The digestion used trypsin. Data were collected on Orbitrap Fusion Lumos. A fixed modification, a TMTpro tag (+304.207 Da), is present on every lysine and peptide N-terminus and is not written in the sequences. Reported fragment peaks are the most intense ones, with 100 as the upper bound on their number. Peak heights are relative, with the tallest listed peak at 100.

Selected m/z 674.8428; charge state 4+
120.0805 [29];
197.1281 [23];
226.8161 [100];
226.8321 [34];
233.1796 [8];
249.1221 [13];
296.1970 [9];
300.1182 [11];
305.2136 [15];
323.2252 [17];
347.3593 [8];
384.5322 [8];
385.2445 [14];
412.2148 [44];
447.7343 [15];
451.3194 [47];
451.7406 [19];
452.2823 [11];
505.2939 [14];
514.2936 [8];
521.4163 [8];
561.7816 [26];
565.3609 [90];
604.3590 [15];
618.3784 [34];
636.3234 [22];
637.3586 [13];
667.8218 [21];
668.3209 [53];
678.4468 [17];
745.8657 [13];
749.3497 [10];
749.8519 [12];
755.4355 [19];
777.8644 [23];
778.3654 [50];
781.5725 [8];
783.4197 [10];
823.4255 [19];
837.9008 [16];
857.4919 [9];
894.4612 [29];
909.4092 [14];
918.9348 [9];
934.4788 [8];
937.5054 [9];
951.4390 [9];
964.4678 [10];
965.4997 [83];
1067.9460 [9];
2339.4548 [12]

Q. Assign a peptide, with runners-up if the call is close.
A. {"EAIHM[Oxidation]YGPDYGFDTTINK": "99%"}

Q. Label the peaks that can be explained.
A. [(120.0805, "imm. F"), (305.2136, "whole tag"), (451.3194, "y1"), (451.7406, "b5^2+"), (505.2939, "b2"), (561.7816, "b7^2+"), (565.3609, "y2"), (618.3784, "b3"), (667.8218, "b9^2+"), (678.4468, "y3"), (749.3497, "b10^2+"), (749.8519, "b10^2+ isotope"), (755.4355, "b4"), (777.8644, "b11^2+")]

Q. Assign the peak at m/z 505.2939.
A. mz=505.2939; ion=b2; description=the first 2 residues (EA), charge 1+

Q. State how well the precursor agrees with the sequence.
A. The calculated m/z comes out at 674.8435, for an error of -1.0 ppm.

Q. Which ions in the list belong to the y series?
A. y1, y2 and y3.